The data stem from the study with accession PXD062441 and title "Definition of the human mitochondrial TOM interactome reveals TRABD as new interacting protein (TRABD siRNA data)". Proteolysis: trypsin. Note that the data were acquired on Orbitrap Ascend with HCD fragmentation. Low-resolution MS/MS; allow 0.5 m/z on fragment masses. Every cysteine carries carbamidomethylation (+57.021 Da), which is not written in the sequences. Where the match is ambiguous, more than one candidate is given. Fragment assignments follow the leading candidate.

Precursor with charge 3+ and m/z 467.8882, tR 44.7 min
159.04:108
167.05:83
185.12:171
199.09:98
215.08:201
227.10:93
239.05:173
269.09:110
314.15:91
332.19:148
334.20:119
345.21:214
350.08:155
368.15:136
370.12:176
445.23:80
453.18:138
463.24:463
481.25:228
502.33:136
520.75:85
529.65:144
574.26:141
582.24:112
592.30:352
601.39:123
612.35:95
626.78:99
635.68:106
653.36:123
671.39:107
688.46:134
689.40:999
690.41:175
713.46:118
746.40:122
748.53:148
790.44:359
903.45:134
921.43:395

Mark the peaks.
185.12 y1, 332.19 y2, 463.24 y3, 592.30 y4, 689.40 y5, 345.21 y5++, 790.44 y6, 921.43 y7, 529.65 y8++, 481.25 b4, 612.35 b5, 713.46 b6, 314.15 y2-H2O, 445.23 y3-H2O, 574.26 y4-H2O, 903.45 y7-H2O, 215.08 a2, 690.41 y5 isotope

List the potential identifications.
LETHMTPEMFR(+10)
Reliability: firm, 99%

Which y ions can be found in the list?
y1, y2, y3, y4, y5, y6, y7 and y8.